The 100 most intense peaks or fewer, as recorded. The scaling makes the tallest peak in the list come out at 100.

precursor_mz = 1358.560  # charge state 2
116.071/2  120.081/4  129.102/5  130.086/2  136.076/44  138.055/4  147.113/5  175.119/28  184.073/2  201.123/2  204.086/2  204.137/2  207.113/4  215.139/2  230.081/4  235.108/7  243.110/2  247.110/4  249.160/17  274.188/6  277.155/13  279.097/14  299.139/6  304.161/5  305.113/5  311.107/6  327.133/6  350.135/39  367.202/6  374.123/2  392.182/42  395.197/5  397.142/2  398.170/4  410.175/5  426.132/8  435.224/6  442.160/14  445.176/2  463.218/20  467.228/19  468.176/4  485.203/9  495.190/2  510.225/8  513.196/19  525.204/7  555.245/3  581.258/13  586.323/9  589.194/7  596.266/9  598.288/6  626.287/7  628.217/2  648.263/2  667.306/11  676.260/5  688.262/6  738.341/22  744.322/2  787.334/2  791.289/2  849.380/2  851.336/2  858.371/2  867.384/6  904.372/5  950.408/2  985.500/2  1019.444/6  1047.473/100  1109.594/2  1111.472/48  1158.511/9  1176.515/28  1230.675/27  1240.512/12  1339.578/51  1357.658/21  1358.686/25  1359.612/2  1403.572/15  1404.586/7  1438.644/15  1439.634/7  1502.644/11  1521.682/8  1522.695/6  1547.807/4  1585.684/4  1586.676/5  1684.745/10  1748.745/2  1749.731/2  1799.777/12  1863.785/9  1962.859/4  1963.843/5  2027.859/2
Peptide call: IYDAYYDYM(ox)VYEPM(ox)EAAEYER (confidence 0.99)
PTMs: oxidation on M9 and oxidation on M14
Formula: C123H166N24O42S2
Cleavages seen: 16 of 20
Taxon: Spodoptera frugiperda
Explained peaks:
| m/z | ion |
|---|---|
| 1047.47 | y9-CH4SO |
| 1339.58 | y11-CH4SO |
| 1111.47 | y9 |
| 136.08 | Y immonium |
| 392.18 | b3 |
| 350.14 | YDA internal |
| 1176.52 | y10-CH4SO |
| 175.12 | y1 |
| 738.34 | y6 |
| 463.22 | b4 |
| 467.23 | y3 |
| 513.20 | YDAY internal |
| 249.16 | a2 |
| 1438.64 | y12-CH4SO |
| 1403.57 | y11 |
| 442.16 | YYD internal |
| 277.16 | b2 |
| 1240.51 | y10 |
| 667.31 | y5 |
| 1502.64 | y12 |
| 596.27 | y4 |
| 1863.79 | y15-CH4SO |
| 426.13 | DYM(ox) internal |
| 1404.59 | y11 M+1 |
| 626.29 | b5 |
| 589.19 | YDYM(ox) internal |
| 525.20 | DYM(ox)V internal |
| 435.22 | a4 |
| 598.29 | a5 |
| 867.38 | y7 |
| 410.18 | YM(ox)V internal |
| 304.16 | y2 |
| 904.37 | b7 |
| 1586.68 | y13-CH4SO M+1 |
| 398.17 | AYY internal |
| 1585.68 | y13-CH4SO |
| 1748.75 | y14-CH4SO |
| 849.38 | y7-H2O |
| 445.18 | PM(ox)EA internal |

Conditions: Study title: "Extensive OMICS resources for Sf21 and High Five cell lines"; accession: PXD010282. The study's record names Spodoptera frugiperda and Trichoplusia ni. The sample: strain: Sf21; material: cells; extract: tryptic peptides, high pH reversed-phase prefractionated; method: MaxQuant Andromeda peak list, HCD FTMS. The enzyme used for digestion was trypsin. Charge deconvolution was applied to those fragments whose charge was readable.